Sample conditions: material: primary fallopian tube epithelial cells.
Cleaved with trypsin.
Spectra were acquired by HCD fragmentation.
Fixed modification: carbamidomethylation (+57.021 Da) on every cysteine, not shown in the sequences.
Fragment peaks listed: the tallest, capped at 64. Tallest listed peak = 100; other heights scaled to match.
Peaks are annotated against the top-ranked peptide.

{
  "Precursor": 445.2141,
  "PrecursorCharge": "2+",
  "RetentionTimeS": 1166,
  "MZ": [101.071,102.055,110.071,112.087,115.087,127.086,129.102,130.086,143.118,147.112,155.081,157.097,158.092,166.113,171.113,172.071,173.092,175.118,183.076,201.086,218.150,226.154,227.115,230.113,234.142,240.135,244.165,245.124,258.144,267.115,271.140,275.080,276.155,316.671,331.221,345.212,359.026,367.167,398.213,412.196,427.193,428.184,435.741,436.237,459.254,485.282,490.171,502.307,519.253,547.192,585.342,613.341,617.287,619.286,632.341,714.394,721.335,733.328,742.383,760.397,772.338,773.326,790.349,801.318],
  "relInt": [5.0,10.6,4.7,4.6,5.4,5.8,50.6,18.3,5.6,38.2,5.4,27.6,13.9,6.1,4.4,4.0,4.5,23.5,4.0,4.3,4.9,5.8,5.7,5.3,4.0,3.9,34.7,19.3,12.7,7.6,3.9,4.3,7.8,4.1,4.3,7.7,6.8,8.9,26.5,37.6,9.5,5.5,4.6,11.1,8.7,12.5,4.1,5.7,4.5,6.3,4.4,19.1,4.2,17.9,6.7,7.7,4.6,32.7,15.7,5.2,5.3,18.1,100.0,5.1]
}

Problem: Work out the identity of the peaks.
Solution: 790.349 y7 | 129.102 a2 | 147.112 y1 | 244.165 y2 | 733.328 y6 | 157.097 b2 | 130.086 y1-NH3 | 773.326 y7-NH3 | 619.286 y5 | 367.167 y6²⁺ | 459.254 y4 | 345.212 y3 | 226.154 y2-H2O | 772.338 y7-H2O | 275.080 int. NC | 490.171 int. NCNT | 172.071 int. GN | 271.140 b3

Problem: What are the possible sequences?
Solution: VGNCNTPK 0.99

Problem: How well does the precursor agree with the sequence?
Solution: m/z calculated: 445.2135. Resulting error: +1.5 ppm.

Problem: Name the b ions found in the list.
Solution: b2 and b3.